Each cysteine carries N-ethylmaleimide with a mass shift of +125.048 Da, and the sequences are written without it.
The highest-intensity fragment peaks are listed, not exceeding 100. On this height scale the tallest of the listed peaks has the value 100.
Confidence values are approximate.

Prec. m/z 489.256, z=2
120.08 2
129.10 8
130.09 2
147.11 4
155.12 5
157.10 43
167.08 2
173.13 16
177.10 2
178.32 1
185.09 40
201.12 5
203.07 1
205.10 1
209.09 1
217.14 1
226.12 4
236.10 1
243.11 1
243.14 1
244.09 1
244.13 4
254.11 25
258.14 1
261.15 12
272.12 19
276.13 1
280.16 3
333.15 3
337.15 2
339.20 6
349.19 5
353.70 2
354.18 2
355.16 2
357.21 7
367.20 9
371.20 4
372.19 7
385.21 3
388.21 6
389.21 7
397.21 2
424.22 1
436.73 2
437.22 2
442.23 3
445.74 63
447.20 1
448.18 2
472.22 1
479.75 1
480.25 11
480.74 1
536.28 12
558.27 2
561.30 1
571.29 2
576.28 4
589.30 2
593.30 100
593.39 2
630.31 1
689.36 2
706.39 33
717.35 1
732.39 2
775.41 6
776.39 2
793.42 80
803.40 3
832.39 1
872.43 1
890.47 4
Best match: SPSIGFQNK
Conf.: 0.99
Chemical formula: C43H68N12O14 | Theoretical neutral mass: 976.4978 Da | Intensity explained: 92% | Backbone bonds with an ion: 8 of 8 | Measured neutral mass: 976.497 Da
Matched peaks:
120.08: F immonium
129.10: y_1-H2O
130.09: y_1-NH3
147.11: y_1
157.10: a_2
167.08: b_2-H2O
173.13: internal-SI-CO
177.10: internal-GF-CO
185.09: b_2
201.12: internal-SI
205.10: internal-GF
243.11: internal-QN
243.14: y_2-H2O
244.13: a_3
254.11: b_3-H2O
258.14: internal-SIG
261.15: y_2
272.12: b_3
276.13: internal-FQ
333.15: internal-GFQ
353.70: y_6²⁺
357.21: a_4
367.20: b_4-H2O
371.20: y_3-H2O
372.19: y_3-NH3
385.21: b_4
388.21: y_7-H2O²⁺
389.21: y_3
397.21: y_7²⁺
424.22: b_5-H2O
436.73: y_8-H2O²⁺
437.22: y_8-NH3²⁺
442.23: b_5
445.74: y_8²⁺
447.20: internal-GFQN
480.25: p-H2O²⁺
480.74: p-NH3²⁺
536.28: y_4
561.30: a_6
571.29: b_6-H2O
576.28: y_5-NH3
589.30: b_6
593.30: y_5
689.36: y_6-NH3
706.39: y_6
717.35: b_7
775.41: y_7-H2O
776.39: y_7-NH3
793.42: y_7
890.47: y_8

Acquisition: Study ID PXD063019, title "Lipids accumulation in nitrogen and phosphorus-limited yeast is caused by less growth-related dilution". Organisms in this study: Yarrowia lipolytica and Rhodotorula toruloides. Sample conditions: strain: IFO0880; material: cells; method: label-free data-dependent acquisition, Orbitrap Fusion Lumos. Protein digestion was performed with trypsin. These are HCD spectra.